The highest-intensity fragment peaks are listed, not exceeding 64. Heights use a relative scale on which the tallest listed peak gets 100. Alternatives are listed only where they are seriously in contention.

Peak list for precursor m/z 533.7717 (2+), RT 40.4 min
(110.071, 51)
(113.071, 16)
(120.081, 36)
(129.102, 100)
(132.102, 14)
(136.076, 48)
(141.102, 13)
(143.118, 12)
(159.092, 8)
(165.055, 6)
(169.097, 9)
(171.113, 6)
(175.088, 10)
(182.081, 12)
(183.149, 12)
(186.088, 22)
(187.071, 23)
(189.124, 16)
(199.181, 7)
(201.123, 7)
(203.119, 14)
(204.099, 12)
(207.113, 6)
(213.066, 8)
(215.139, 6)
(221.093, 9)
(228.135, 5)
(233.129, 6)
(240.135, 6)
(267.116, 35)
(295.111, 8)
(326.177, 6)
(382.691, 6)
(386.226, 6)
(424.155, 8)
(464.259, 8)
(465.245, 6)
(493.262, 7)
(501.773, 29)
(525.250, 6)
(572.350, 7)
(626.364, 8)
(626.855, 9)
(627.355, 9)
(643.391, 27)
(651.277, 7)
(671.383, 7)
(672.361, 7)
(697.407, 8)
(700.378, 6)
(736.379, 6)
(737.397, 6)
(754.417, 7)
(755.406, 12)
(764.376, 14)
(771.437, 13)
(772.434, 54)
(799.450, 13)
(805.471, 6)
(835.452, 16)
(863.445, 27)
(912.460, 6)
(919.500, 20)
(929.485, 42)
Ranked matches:
#1 M[+15.9949]FEARLVQG (high, 99%)
Mods: oxidation on M1; Theoretical neutral mass: 1065.5277 Da; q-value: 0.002; Protein: Proliferating cell nuclear antigen (PCNA, P12004); Species: Homo sapiens; Order not shown by the fragments: R5-L6, Q8-G9
Ions assigned:
120.081 immonium F
186.088 y2-H2O
187.071 y2-NH3
204.099 y2
267.116 a2
295.111 b2
382.691 b6++
424.155 b3
501.773 precursor-CH4SO++
572.350 y5
626.364 y6-NH3
643.391 y6
700.378 b6-CH4SO
736.379 a6
754.417 y7-H2O
755.406 y7-NH3
764.376 b6
772.434 y7
799.450 b7-CH4SO
835.452 a7
863.445 b7
919.500 y8

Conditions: Species listed for the study: Escherichia coli and Homo sapiens. Experimental condition: strain: A549; material: cells. Digestion: none; peptides measured without protease treatment. Peptides were fragmented with HCD and the spectra were recorded on Orbitrap Exploris 480.